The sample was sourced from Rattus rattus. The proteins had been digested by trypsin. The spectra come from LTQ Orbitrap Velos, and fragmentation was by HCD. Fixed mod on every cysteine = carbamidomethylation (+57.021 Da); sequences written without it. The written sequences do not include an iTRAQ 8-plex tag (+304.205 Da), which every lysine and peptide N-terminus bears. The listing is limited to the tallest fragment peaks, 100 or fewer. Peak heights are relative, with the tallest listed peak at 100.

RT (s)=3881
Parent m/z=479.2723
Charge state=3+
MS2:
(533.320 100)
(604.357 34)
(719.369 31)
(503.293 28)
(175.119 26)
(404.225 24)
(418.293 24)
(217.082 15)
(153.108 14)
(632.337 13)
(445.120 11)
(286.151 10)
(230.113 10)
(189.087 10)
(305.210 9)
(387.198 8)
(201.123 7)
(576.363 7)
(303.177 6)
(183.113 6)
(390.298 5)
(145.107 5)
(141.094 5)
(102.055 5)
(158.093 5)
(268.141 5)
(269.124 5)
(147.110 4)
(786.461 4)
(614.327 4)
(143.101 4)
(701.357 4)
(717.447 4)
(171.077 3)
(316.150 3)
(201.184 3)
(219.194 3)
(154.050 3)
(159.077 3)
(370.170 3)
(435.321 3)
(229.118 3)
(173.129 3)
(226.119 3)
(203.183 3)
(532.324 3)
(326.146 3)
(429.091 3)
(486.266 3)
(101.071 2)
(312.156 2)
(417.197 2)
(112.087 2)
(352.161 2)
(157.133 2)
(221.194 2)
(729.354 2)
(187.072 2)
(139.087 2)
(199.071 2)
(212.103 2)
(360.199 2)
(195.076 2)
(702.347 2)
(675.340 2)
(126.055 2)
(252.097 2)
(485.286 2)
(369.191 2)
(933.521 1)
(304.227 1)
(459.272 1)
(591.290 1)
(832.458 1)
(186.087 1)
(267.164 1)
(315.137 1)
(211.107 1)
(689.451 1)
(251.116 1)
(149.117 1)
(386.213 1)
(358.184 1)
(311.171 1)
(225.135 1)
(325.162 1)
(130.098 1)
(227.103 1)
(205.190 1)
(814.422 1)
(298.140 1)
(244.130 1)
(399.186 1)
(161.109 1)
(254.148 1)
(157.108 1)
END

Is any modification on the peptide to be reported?
None.

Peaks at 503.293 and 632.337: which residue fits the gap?
They sit 129.044 apart, and that matches glutamate (E) (residue mass 129.043).

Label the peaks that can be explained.
175.119 y1 +R | 303.177 y2 +Q | 404.225 y3 +T | 503.293 y4 +V | 632.337 y5 +E | 719.369 y6 +S | 832.458 y7 +L | 418.293 b1 +I | 533.320 b2 +D | 604.357 b3 +A | 717.447 b4 +L | 933.521 b6 +SE | 157.108 y1-H2O | 158.093 y1-NH3 | 286.151 y2-NH3 | 386.213 y3-H2O | 387.198 y3-NH3 | 485.286 y4-H2O | 486.266 y4-NH3 | 614.327 y5-H2O | 701.357 y6-H2O | 702.347 y6-NH3 | 786.461 b5-H2O | 390.298 a1 | 576.363 a3 | 689.451 a4 | 159.077 int. DA-CO | 173.129 int. LS-CO | 183.113 int. LS-H2O | 187.072 int. DA | 189.087 int. SE-CO | 199.071 int. SE-H2O | 201.123 int. LS | 211.107 int. EV-H2O | 212.103 int. TQ-H2O | 217.082 int. SE | 229.118 int. EV | 230.113 int. TQ | 298.140 int. SEV-H2O | 316.150 int. SEV | 417.197 int. SEVT | 101.071 imm. Q | 102.055 imm. E | 112.087 imm. R-NH3 | 305.210 tag ion

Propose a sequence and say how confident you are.
IDALSEVTQR
Match confidence: high
Other contenders: nothing close

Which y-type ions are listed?
y1, y2, y3, y4, y5, y6 and y7.

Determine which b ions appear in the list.
b1, b2, b3, b4 and b6.

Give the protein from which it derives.
Kelch repeat and BTB (POZ) domain containing 2 (Predicted), isoform CRA_a (Kbtbd2, A6K117, Rattus norvegicus), residues 222 to 231.